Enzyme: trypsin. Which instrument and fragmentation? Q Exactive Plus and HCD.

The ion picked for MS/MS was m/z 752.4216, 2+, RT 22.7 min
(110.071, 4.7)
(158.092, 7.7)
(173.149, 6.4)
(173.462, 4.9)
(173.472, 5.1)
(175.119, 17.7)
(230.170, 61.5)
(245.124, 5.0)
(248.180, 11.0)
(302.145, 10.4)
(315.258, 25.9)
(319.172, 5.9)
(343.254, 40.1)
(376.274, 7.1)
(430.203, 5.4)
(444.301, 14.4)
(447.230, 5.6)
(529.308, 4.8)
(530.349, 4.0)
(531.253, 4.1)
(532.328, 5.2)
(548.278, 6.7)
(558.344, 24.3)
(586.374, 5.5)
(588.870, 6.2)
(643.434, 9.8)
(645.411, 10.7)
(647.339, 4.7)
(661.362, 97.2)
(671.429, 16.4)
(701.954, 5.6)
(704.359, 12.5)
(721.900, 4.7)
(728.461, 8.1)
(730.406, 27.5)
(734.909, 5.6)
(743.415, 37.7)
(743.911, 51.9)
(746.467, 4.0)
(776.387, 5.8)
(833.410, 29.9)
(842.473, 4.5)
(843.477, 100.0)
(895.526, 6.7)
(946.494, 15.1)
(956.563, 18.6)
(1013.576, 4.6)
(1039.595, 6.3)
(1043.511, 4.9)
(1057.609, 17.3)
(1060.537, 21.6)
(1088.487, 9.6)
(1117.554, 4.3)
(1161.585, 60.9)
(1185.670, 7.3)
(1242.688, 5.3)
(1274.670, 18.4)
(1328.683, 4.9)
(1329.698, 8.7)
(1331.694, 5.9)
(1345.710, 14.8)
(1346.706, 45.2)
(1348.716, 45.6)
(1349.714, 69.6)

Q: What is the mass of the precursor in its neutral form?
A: Subtract 1.00728 from the m/z and multiply the result by 2: 1502.829 Da.

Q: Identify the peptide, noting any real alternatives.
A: {"[TMT6plex]-LTNLGDLTQGSR": 0.99}

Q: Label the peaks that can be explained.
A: 158.092: y(1)-NH3+, 175.119: y(1)+, 230.170: cleaved tag, 245.124: y(2)-NH3+, 302.145: y(3)-NH3+, 315.258: a(1)+, 319.172: y(3)+, 343.254: b(1)+, 430.203: y(4)-NH3+, 444.301: b(2)+, 447.230: y(4)+, 530.349: a(3)+, 531.253: y(5)-NH3+, 548.278: y(5)+, 558.344: b(3)+, 643.434: a(4)+, 661.362: y(6)+, 671.429: b(4)+, 743.415: prec-H2O++, 743.911: prec-NH3++, 776.387: y(7)+, 833.410: y(8)+, 843.477: b(6)+, 946.494: y(9)+, 956.563: b(7)+, 1039.595: b(8)-H2O+, 1043.511: y(10)-NH3+, 1057.609: b(8)+, 1060.537: y(10)+, 1161.585: y(11)+, 1185.670: b(9)+, 1242.688: b(10)+